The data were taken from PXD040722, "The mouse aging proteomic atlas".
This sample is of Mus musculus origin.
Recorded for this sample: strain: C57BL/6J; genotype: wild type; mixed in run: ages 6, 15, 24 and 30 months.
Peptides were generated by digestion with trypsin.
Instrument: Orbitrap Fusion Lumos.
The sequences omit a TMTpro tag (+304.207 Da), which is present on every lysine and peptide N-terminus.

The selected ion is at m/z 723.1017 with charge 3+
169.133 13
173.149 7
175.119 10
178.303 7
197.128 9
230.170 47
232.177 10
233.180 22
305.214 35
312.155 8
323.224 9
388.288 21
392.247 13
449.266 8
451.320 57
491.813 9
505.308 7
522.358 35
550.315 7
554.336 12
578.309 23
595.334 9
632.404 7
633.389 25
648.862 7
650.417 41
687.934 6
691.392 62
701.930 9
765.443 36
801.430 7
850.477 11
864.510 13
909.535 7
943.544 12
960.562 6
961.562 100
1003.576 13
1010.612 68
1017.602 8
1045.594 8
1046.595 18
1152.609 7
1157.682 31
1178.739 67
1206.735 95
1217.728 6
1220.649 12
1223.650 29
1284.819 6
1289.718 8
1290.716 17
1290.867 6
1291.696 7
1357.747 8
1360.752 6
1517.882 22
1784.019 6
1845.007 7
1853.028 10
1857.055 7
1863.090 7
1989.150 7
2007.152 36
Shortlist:
#1 SGEKPVPVDQAK: 0.99
Theoretical neutral mass: 2166.2830 Da
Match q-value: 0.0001
Species: Mus musculus
Measured neutral mass: 2166.283 Da
Fragment ions: {"internal-PV-CO": 169.133, "internal-PV": 197.128, "tag ion": 305.214, "internal-PVD": 312.155, "b1": 392.247, "b2": 449.266, "y1": 451.320, "y2": 522.358, "a3": 550.315, "b5 2+": 554.336, "b3": 578.309, "y3-H2O": 632.404, "y3-NH3": 633.389, "y3": 650.417, "b8 2+": 701.930, "y4": 765.443, "b11-NH3 2+": 850.477, "y5": 864.510, "y6-H2O": 943.544, "y6": 961.562, "b4": 1010.612, "y8": 1157.682, "a6": 1178.739, "b6": 1206.735, "b9": 1517.882}